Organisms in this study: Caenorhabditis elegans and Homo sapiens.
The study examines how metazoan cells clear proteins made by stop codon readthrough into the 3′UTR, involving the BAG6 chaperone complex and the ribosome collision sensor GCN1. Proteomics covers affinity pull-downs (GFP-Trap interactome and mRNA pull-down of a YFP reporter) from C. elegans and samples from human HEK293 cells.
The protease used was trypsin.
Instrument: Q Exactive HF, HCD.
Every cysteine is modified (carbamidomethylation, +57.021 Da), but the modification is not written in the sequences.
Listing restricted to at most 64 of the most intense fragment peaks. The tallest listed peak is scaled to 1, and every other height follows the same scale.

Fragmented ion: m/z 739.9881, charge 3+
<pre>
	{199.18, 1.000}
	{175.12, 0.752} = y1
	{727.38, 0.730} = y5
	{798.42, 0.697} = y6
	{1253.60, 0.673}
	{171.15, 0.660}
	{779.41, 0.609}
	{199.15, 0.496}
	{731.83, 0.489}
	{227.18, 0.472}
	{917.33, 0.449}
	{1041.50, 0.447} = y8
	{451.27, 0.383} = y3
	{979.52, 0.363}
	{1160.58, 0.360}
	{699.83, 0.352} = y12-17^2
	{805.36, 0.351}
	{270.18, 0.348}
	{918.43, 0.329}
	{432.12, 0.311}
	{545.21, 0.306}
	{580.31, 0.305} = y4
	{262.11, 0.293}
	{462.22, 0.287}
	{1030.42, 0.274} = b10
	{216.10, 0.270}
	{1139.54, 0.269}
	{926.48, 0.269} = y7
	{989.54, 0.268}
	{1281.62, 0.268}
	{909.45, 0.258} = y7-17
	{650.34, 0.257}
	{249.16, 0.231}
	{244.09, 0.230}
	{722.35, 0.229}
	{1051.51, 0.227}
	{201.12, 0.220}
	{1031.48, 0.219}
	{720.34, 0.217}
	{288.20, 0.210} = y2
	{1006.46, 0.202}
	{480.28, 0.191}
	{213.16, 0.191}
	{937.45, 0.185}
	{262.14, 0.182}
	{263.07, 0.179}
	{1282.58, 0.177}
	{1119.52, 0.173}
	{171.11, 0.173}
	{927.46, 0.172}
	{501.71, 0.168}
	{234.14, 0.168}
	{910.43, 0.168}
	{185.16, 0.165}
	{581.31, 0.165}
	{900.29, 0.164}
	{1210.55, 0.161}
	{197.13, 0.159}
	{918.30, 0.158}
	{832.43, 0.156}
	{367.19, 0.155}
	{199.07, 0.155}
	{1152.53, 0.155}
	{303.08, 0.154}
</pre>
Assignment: YGNHGCNGGLM[+15.9949]DQAFEYIR, 0.99
PTMs: oxidation on M11
Calculated monoisotopic mass: 2216.9368 Da
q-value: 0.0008
Residues whose order the peaks leave open: Y1-L10